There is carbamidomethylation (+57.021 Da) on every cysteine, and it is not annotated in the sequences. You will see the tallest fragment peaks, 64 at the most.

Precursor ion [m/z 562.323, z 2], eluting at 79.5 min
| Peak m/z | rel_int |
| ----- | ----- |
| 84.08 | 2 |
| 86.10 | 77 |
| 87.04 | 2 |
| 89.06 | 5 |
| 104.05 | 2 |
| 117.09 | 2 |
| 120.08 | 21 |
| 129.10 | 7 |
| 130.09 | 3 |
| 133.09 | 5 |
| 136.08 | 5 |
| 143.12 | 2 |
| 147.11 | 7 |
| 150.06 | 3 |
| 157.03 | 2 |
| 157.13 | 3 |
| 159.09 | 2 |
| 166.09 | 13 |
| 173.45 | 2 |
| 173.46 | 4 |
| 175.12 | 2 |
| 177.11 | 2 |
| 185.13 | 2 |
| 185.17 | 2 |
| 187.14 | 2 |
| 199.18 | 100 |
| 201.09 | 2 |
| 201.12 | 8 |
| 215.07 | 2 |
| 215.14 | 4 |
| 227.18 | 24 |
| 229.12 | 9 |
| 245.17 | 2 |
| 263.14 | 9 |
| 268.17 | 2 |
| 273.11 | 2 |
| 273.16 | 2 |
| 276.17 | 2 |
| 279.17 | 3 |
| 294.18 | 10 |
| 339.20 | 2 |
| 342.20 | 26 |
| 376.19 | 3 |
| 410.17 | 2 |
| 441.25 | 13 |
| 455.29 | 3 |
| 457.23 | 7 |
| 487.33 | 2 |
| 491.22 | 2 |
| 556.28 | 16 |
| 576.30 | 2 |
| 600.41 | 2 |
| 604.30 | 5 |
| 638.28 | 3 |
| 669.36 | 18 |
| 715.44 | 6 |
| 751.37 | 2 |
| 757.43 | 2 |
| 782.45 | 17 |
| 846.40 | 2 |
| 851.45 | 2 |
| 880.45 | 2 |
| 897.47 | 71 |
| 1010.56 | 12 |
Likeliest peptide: LLDLIDFFK
How sure: 0.99
Competing matches: none
Mods: none
Calculated mass: 1122.6325 Da
Matched intensity: 79%
Cleavages seen: 8 of 8
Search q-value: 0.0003
Identified fragments: 147.11 [y_1] | 294.18 [y_2] | 441.25 [y_3] | 556.28 [y_4] | 669.36 [y_5] | 782.45 [y_6] | 897.47 [y_7] | 1010.56 [y_8] | 227.18 [b_2] | 342.20 [b_3] | 455.29 [b_4] | 129.10 [y_1-H2O] | 130.09 [y_1-NH3] | 276.17 [y_2-H2O] | 880.45 [y_7-NH3] | 199.18 [a_2] | 201.12 [int LD-CO] | 229.12 [int LD] | 376.19 [int IDF] | 410.17 [int DFF] | 457.23 [int DLID] | 84.08 [imm. K-NH3] | 86.10 [imm. L/I] | 120.08 [imm. F]

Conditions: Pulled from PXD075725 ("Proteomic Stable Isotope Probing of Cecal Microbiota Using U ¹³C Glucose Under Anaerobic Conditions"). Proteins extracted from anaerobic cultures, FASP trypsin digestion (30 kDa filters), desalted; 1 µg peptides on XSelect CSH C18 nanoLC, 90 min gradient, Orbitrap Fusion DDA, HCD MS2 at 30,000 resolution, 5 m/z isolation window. Sample details: organism: mouse cecal microbiota; treatment: 100% U-13C glucose labelling; medium: deoxygenated M9 medium with 0.3 g/L sodium thioglycolate; setting: anaerobic incubation. The enzyme used for digestion was trypsin. The mass spectrometer used was Orbitrap Fusion Lumos, with HCD as the fragmentation method.